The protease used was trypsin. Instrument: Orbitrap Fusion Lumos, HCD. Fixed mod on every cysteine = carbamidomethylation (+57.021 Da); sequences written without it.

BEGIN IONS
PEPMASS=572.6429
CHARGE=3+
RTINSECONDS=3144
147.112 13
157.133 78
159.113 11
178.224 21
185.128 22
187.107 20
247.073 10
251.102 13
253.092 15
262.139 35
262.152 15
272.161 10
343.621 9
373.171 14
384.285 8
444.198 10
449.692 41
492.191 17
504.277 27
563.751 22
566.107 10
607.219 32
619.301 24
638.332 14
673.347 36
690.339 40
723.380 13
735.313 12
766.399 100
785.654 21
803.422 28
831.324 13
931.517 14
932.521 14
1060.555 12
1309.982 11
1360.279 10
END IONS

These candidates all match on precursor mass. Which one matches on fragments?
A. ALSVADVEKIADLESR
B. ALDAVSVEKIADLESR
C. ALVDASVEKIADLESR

Select A (ALSVADVEKIADLESR). For the b and y ions, the match counts are 11 for A, 9 for B and 9 for C.

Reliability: secure, 99%
Assignments: 157.133 a2 | 159.113 int SV-CO | 185.128 b2 | 187.107 int SV | 262.152 y2 | 272.161 b3 | 373.171 int SVAD | 504.277 y4 | 619.301 y5 | 673.347 y12++ | 690.339 y6 | 766.399 y14++ | 803.422 y7 | 931.517 y8 | 932.521 y8 13C | 1060.555 y9